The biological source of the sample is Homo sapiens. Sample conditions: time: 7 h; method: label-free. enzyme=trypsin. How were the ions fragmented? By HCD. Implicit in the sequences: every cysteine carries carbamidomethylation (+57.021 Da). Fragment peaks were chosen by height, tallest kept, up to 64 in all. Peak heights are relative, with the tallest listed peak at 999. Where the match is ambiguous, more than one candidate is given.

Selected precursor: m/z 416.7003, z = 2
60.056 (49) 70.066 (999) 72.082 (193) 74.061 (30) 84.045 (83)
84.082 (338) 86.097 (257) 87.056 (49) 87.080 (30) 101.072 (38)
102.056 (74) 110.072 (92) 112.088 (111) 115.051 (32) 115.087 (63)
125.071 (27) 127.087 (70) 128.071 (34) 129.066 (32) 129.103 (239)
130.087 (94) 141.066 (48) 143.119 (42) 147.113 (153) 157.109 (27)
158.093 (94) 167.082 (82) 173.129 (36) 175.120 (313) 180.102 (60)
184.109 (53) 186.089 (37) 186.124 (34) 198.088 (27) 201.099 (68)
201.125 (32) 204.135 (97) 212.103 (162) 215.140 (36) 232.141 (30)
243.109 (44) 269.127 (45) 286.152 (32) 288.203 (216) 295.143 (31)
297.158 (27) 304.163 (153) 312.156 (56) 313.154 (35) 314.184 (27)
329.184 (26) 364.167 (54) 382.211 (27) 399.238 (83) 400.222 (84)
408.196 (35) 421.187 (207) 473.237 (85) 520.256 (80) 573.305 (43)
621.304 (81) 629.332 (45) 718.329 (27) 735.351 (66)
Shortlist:
* PNTVGCGK (0.90)
Formula: C33H57N11O12S
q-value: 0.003
Precursor neutral mass: 831.386 Da
Labelled peaks:
147.113 y1 +K
204.135 y2 +G
364.167 y3 +C
421.187 y4 +G
520.256 y5 +V
621.304 y6 +T
735.351 y7 +N
212.103 b2 +PN
313.154 b3 +T
129.103 y1-H2O
130.087 y1-NH3
186.124 y2-H2O
295.143 b3-H2O
184.109 a2
70.066 P immonium
72.082 V immonium
74.061 T immonium
84.082 K-NH3 immonium
87.056 N immonium